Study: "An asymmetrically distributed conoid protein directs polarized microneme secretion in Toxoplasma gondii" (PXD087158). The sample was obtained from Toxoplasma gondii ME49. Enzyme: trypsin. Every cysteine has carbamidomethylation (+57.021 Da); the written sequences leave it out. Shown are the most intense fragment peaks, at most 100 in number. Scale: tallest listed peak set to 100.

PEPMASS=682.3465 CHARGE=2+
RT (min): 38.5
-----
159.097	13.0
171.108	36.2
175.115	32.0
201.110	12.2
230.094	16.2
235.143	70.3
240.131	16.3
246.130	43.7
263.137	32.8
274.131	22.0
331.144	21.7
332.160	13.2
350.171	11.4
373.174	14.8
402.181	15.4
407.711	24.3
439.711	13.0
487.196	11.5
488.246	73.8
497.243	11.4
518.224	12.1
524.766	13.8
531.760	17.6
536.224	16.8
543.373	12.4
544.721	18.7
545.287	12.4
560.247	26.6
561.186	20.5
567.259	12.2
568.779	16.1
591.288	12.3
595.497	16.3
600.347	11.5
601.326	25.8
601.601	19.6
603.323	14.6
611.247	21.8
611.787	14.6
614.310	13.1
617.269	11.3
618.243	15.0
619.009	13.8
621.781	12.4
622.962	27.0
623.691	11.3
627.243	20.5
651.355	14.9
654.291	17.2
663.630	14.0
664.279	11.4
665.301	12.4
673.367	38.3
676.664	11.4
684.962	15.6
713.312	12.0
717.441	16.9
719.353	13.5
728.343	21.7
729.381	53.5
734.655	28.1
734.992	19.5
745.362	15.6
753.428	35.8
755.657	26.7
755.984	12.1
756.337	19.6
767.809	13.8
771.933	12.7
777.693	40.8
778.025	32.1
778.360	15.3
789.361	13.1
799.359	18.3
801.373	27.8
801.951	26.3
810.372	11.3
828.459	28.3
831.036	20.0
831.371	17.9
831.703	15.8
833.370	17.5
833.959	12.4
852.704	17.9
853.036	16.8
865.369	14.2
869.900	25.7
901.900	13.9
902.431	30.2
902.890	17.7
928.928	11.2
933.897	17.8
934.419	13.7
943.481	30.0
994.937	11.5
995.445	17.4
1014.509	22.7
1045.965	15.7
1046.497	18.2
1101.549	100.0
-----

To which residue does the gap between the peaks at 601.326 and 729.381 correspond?
Delta = 128.055; match: glutamine (Q) (residue mass 128.059).

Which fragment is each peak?
175.115 = y1+ | 235.143 = a2+ | 263.137 = b2+ | 332.160 = b3-H2O+ | 350.171 = b3+ | 373.174 = y3-H2O+ | 488.246 = y4+ | 518.224 = b5-H2O+ | 536.224 = b5+ | 601.326 = y5+ | 729.381 = y6+ | 745.362 = b7-H2O+ | 828.459 = y7+ | 943.481 = y8+ | 1014.509 = y9+ | 1101.549 = y10+

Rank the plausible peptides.
VYSADVQIPTDR [almost certain, 99%]

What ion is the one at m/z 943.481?
m/z 943.481 is assigned as y8+, that is, the last 8 residues (DVQIPTDR), charge 1+.